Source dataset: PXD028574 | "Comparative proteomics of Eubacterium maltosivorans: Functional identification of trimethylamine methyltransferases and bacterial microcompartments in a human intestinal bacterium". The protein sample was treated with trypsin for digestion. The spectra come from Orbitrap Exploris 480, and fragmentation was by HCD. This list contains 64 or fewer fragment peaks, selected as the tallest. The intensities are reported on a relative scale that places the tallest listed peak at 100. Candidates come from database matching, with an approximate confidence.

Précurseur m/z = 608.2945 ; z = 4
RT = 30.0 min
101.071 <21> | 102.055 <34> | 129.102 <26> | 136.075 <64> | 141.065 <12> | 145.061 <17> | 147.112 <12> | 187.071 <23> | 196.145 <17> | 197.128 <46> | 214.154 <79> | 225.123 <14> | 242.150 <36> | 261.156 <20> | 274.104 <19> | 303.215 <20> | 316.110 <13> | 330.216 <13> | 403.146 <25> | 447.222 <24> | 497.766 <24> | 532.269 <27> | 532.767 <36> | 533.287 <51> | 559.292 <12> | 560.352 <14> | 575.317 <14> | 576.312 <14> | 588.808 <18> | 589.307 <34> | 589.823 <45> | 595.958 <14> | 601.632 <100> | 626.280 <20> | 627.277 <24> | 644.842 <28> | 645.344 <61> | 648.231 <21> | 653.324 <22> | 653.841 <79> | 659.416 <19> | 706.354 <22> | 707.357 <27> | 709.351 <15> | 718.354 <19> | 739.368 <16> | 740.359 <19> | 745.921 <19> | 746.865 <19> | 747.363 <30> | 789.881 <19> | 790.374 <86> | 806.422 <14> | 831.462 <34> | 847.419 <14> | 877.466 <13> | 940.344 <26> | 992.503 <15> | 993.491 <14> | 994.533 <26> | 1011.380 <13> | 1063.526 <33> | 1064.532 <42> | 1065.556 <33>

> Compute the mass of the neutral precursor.
With 1.00728 as the proton mass, (m/z − 1.00728) × 4 = 2429.149 Da.

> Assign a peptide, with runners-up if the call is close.
  NM(ox)DVDGYEAIQLAYGDVKEKR: firm, 99%

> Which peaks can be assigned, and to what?
101.071 [immonium Q] | 102.055 [immonium E] | 136.075 [immonium Y] | 303.215 [y2] | 330.216 [y5(2+)] | 497.766 [y8(2+)] | 533.287 [y9(2+)] | 560.352 [y4] | 589.823 [y10(2+)] | 644.842 [y11-H2O(2+)] | 645.344 [y11-NH3(2+)] | 648.231 [b6] | 659.416 [y5] | 745.921 [y13(2+)] | 831.462 [y7] | 940.344 [b8] | 994.533 [y8] | 1011.380 [b9] | 1065.556 [y9]

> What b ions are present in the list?
b6, b8 and b9.

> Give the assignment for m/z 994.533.
The peak at m/z 994.533 comes from y8, that is, the last 8 residues (YGDVKEKR), charge 1+.